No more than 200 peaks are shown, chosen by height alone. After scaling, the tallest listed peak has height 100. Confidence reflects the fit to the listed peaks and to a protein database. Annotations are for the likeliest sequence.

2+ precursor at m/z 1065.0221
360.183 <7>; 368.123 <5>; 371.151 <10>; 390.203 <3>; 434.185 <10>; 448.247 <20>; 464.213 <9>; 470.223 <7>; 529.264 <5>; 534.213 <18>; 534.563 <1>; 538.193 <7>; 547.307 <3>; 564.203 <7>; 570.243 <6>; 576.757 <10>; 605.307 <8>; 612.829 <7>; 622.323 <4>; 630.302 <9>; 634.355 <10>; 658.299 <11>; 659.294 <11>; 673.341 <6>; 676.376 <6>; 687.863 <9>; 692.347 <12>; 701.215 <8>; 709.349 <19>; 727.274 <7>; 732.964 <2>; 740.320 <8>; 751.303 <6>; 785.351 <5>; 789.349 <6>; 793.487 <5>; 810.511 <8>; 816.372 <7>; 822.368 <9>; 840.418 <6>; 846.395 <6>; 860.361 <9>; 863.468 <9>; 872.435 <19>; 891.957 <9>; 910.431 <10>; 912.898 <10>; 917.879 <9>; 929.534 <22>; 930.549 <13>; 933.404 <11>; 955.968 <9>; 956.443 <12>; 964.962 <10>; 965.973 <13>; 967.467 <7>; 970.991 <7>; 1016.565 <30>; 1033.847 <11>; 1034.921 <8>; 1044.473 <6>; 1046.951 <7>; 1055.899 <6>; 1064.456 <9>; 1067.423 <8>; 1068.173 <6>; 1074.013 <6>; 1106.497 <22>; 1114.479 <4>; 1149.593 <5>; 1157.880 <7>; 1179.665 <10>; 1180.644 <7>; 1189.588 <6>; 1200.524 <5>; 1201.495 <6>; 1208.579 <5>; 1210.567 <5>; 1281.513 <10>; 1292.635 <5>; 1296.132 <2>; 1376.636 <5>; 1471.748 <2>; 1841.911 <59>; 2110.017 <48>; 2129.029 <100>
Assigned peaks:
448.247 → y_4
634.355 → y_6
929.534 → y_9
1016.565 → y_10
1471.748 → y_13
1841.911 → y_17
964.962 → y_18^2
529.264 → b_6
658.299 → b_7
1200.524 → b_11
360.183 → y_3-NH3
955.968 → y_18-H2O^2
956.443 → y_18-NH3^2
2129.029 → p
Candidates, best first: {"VTSPSGEYEYSPVVSVATTR": 0.90}
Modified residues: none; Monoisotopic mass: 2128.0324 Da; Error: -1.3 ppm; Explained intensity: 33%; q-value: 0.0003; Protein match: Fibronectin type 3 and ankyrin repeat domains 1 protein (Fank1, Q9DAM9); Position in protein: 87-106; Species: Mus musculus

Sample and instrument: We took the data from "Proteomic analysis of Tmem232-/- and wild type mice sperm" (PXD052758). Sample: Mus musculus. Sample details: material: sperm from caudal epididymis; time: 8 weeks old; multiplexed genotypes: Tmem232 knockout and wild type. Protease for the digest: trypsin. Mass spectrometer used: timsTOF Pro. Charge deconvolution was applied to those fragments whose charge was readable.